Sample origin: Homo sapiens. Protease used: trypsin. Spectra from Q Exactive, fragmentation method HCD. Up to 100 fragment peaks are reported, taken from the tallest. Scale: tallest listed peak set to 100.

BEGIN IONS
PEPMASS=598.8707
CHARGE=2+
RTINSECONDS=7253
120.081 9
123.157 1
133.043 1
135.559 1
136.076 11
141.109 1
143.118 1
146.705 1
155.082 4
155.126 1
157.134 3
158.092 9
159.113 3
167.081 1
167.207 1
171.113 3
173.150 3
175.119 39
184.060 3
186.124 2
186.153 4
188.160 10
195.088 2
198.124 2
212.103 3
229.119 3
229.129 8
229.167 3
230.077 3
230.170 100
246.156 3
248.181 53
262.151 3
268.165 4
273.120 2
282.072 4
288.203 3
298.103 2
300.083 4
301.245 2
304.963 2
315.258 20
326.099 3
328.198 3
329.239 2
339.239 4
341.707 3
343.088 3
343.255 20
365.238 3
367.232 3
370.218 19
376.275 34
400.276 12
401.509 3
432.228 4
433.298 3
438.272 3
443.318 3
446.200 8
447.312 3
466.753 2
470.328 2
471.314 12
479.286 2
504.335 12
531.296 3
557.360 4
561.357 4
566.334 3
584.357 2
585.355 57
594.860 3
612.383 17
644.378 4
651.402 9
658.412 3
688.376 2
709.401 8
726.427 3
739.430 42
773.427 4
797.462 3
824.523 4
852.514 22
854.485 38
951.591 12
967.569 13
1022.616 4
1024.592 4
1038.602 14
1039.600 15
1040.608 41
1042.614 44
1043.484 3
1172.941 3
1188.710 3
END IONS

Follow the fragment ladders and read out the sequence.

In neutral form, the 2+ precursor at m/z 598.8707 has a mass of 1195.727 Da.

y series, read from the C-terminus, beginning at water plus a proton (19.018):
y1 175.119: +156.101 = R
y2 246.156: +71.037 = A
y(n) 612.383: +366.227 = an unassigned stretch
y(n) 726.427: +114.044 = N
y(n) 797.462: +71.035 = A
y(n) 854.485: +57.023 = G
Gap from the last y ion to MH+: 342.25 = L/I with the terminal +229.16

b ions: N-terminus first, starting mass one proton (1.007):
b1 343.255: +342.248 = L/I with the terminal +229.16
b2 400.276: +57.021 = G
b3 471.314: +71.038 = A
b4 585.355: +114.041 = N
b6 739.430: +154.075 = a gap, perhaps G + P
b7 852.514: +113.084 = L/I
b8 951.591: +99.077 = V
b9 1022.616: +71.025 = A
MH+ less water exceeds the last b ion by 156.11, corresponding to R

From these steps alone: [TMT6plex]-LGAN<gap 154.075>LVAR. Each L may be isoleucine.

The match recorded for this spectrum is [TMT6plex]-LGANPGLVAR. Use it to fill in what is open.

154.075 Da is PG, whose residues add up to 154.074.
Total: 1195.724 Da calculated, 1195.727 Da from the precursor.

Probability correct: 0.99
Ion assignments:
ion	m/z
y1-NH3	158.092
y1	175.119
y2-NH3	229.129
whole tag	230.170
y2	246.156
int PGL	268.165
a1	315.258
y3-NH3	328.198
b1	343.255
int PGLV	367.232
b2	400.276
int PGLVA	438.272
a3	443.318
b3	471.314
a4	557.360
b4	585.355
y6	612.383
y7-NH3	709.401
y7	726.427
b6	739.430
y8	797.462
a7	824.523
b7	852.514
y9	854.485
b8	951.591
b9	1022.616